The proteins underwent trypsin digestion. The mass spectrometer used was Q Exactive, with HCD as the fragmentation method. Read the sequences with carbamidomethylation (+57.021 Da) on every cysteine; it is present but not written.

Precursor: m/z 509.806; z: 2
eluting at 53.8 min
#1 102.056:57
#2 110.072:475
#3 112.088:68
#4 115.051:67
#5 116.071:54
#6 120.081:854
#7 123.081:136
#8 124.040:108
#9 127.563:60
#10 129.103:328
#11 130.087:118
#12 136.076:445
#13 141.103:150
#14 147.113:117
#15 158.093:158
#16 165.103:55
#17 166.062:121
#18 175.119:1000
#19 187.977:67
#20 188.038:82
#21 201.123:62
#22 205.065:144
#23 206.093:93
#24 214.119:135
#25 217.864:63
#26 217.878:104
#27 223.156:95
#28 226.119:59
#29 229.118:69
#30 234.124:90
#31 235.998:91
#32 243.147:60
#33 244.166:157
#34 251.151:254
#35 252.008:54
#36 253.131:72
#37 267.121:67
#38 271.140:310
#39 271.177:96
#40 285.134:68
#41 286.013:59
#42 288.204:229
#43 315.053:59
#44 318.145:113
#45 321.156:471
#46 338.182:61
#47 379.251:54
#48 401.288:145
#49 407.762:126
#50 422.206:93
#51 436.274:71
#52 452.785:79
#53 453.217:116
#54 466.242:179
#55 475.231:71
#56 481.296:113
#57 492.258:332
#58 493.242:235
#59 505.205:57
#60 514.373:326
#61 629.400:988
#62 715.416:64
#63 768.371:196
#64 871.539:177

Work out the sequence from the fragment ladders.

The uncharged mass of the precursor at m/z 509.806 (2+) is 1017.597 Da.

y series, read from the C-terminus, beginning at water plus a proton (19.018):
y1 175.119: +156.101 = R
y2 288.204: +113.085 = L/I
y3 401.288: +113.084 = L/I
y4 514.373: +113.085 = L/I
y5 629.400: +115.027 = D
y 871.539: +242.139 = perhaps E + L/I, or K + N (order unknown)
Last y -> MH+ (whole peptide): 147.07 = F

That gives F(242.139 Da)DLLLR; these steps do not settle the rest. Leu and Ile weigh the same, so both are written L.

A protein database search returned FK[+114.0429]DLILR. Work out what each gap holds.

K[+114.0429] weighs 242.138, for the gap of 242.139.
Peptide mass: 1017.597 Da (calculated).

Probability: 0.99
Matched peaks: 112.088 is Imm-R-NH3; 120.081 is Imm-F; 158.093 is y1-NH3; 175.119 is y1; 271.177 is y2-NH3; 288.204 is y2; 401.288 is y3; 436.274 is y6++; 514.373 is y4; 629.400 is y5; 871.539 is y6